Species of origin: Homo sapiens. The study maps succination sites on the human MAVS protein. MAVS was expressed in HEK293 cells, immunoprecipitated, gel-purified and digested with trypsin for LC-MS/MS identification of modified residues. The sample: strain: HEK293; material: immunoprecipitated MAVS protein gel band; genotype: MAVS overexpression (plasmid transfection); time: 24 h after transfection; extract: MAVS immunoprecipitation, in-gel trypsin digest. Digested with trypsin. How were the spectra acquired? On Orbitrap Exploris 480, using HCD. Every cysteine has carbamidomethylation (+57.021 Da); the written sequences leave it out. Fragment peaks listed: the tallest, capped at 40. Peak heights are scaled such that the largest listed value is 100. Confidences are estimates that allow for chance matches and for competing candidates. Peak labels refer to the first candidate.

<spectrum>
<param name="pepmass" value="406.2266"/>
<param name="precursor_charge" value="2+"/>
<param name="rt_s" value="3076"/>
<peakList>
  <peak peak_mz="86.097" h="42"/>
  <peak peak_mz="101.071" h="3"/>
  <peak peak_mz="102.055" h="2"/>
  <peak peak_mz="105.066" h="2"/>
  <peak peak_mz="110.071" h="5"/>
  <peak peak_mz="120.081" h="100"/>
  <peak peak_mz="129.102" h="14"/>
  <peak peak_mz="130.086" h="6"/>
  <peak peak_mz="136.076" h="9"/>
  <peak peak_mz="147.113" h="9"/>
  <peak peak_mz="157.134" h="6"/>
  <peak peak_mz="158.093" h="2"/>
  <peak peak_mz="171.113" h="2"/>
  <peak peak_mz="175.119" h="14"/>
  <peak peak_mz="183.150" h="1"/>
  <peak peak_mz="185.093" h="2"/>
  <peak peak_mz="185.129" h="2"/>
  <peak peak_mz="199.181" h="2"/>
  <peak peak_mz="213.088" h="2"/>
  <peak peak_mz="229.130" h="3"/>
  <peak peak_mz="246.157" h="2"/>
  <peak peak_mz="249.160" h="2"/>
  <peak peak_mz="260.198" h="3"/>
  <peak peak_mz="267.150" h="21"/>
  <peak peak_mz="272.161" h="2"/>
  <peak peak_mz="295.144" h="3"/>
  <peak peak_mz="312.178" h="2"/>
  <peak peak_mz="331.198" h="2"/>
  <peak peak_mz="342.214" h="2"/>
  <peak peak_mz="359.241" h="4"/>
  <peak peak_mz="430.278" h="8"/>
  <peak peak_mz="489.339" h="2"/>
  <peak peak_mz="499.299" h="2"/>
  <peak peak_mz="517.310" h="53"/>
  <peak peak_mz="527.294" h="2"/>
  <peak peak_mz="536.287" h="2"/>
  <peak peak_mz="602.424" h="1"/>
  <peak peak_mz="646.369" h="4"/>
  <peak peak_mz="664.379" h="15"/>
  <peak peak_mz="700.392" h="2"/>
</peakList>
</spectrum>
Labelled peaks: {"imm L/I": 86.097, "imm F": 120.081, "int AL-CO": 157.134, "y1-NH3": 158.093, "y1": 175.119, "int AL": 185.129, "a2": 267.150, "b2": 295.144, "y3-NH3": 342.214, "y3": 359.241, "y4": 430.278, "y5-H2O": 499.299, "y5": 517.310, "y6-H2O": 646.369, "y6": 664.379}
Leading candidate: FFSAALR
Certainty: good, 95%
Formula: C39H58N10O9
Explained intensity: 77%
Source protein: NADH dehydrogenase [ubiquinone] flavoprotein 2, mitochondrial (NDUFV2, P19404)
Protein positions: 2-8
Taxon: Homo sapiens
Order taken from the database: A5-L6